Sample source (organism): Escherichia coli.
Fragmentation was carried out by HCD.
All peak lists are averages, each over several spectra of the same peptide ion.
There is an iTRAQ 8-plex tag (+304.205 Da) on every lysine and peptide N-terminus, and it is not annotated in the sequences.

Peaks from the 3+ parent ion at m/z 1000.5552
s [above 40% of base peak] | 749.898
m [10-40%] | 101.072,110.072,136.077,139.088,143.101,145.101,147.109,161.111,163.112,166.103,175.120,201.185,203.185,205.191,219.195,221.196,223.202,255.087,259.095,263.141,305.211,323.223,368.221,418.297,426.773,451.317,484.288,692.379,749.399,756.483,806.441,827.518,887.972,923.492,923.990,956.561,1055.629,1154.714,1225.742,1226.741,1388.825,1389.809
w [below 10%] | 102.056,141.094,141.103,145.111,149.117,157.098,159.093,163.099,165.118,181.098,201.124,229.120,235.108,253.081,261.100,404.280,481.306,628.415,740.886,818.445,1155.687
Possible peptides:
#1 KDDITSDDIYAVVEAGALAGVLR: firm, 99%
PTMs: only the fixed ones; Formula: C118[13C]14H219N33[15N]2O43; Share of listed intensity explained: 53%; Backbone bonds with an ion: 13 of 22; From protein: Polyamine export protein (paeA, P0AE45); Residues: 172-194; Residues the ladder does not order: K1-D2, I4-D7, G16-A17, L18-L22
Annotation: 175.12: y1, 628.42: y6, 756.48: y8, 827.52: y9, 956.56: y10, 1055.63: y11, 1154.71: y12, 1225.74: y13, 1388.83: y14, 426.77: b2^2, 484.29: b3^2, 692.38: b7^2, 749.90: b8^2, 806.44: b9^2, 887.97: b10^2, 923.49: b11^2, 740.89: b8-H2O^2, 157.10: internal GV, 201.12: internal DI-CO, 229.12: internal DI, 235.11: internal YA, 102.06: E immonium, 136.08: Y immonium, 305.21: cleaved tag, 923.99: b11^2 13C, 1226.74: y13 13C, 1389.81: y14 13C